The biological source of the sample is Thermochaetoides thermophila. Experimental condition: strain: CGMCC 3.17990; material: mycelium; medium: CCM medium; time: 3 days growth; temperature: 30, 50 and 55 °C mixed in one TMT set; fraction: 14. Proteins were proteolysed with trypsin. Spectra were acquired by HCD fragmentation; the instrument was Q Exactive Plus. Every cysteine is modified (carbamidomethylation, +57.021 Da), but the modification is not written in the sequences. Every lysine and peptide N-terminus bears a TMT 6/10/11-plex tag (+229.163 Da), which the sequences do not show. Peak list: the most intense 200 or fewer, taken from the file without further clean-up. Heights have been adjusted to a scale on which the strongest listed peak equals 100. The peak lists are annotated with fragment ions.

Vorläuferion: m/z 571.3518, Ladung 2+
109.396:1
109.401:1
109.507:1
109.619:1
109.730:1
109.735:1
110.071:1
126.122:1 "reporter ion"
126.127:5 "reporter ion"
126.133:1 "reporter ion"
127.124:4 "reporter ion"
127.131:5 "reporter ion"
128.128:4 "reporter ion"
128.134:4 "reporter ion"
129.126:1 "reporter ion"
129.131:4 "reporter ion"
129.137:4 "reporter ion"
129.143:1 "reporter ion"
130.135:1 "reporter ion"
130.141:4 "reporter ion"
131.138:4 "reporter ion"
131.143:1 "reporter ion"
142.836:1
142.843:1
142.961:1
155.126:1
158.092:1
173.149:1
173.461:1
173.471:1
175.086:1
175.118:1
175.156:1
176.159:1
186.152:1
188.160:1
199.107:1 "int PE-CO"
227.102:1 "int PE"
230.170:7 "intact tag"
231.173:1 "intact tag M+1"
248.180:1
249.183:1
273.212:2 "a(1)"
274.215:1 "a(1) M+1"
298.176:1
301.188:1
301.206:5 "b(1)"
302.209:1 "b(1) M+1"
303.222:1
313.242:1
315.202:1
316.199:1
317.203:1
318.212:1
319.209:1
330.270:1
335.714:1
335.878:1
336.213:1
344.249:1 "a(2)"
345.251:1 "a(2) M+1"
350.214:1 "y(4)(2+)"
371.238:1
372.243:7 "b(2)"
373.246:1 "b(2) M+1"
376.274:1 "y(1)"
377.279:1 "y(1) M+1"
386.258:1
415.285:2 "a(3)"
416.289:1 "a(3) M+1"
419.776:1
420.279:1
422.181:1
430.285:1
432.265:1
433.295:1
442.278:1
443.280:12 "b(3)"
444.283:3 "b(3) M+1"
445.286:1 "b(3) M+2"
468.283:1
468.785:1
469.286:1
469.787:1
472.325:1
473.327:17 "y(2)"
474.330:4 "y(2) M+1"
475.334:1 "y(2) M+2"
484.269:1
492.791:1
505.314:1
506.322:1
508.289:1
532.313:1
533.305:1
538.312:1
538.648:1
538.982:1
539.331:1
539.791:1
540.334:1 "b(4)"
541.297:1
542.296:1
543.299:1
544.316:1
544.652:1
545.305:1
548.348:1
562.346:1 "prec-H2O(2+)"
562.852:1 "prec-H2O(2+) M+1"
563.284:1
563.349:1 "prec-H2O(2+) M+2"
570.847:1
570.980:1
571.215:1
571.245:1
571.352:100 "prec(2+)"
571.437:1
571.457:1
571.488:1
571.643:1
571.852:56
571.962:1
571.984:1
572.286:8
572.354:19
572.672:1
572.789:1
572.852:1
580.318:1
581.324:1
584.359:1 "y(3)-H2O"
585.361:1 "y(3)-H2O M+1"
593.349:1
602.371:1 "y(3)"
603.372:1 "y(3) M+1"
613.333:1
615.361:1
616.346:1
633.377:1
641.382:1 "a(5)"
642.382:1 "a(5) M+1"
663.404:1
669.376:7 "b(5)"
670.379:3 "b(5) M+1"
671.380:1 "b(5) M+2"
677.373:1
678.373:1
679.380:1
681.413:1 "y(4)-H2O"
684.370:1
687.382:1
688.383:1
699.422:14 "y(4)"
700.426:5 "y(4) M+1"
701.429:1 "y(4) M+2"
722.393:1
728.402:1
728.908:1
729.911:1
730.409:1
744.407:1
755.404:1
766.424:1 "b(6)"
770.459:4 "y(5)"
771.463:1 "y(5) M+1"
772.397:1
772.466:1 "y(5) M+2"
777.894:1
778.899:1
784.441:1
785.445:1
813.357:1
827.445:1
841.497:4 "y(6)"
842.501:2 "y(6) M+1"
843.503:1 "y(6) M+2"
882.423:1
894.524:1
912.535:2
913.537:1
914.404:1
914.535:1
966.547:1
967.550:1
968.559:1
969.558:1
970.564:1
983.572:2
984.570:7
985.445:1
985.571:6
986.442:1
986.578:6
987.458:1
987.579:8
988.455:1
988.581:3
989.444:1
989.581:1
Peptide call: AAAPEPK
Chance of being right: 99%
Modified residues: only the fixed ones
Formula: C46[13C]8H90N10[15N]2O14
Calculated monoisotopic mass: 1140.6909 Da
Precursor mass error: -1.6 ppm
Matched intensity: 62%
Bonds covered: 6 of 6
Protein: dihydrolipoyllysine-residue succinyltransferase (CTHT_0048180, G0SAX9)
Position in protein: 131-137
Taxon: Chaetomium thermophilum
Order not fixed by the main ion series: none
Apparently also in the isolation window: TVYECSR, charge 2, m/z 572.29; its peaks: y(1) 175.118, y(3) 422.181, b(2) 430.285, b(3) 593.349, b(4) 722.393, y(6) 813.357, b(5) 882.423